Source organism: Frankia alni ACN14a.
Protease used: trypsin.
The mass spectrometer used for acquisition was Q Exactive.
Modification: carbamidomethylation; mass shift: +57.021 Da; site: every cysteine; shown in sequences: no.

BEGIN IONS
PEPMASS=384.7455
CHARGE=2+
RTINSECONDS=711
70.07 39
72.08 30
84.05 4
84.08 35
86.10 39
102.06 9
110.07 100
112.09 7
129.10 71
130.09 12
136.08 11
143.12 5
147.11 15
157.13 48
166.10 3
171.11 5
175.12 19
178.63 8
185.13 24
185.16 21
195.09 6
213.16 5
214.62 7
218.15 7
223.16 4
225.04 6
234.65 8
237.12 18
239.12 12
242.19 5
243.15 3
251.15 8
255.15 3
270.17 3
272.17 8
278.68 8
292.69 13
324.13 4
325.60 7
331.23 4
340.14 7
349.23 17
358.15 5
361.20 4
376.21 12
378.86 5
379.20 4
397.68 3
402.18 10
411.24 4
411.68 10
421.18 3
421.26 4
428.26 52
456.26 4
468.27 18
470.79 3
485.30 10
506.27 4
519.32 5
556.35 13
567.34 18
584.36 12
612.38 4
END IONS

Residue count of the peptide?
Peptide length = 7 residues.

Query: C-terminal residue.
Arginine, symbol R.

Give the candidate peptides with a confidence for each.
ALVGRPR, probability 0.95

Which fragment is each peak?
157.13 [a2]; 70.07 [Imm-P]; 86.10 [Imm-L/I]; 72.08 [Imm-V]; 185.13 [b2]; 175.12 [y1]; 468.27 [y4-NH3]; 567.34 [y5-NH3]; 349.23 [y6 2+]; 292.69 [y5 2+]; 584.36 [y5]; 485.30 [y4]; 272.17 [y2]; 112.09 [Imm-R-NH3]; 255.15 [y2-NH3]; 243.15 [y4 2+]

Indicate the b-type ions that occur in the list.
b2.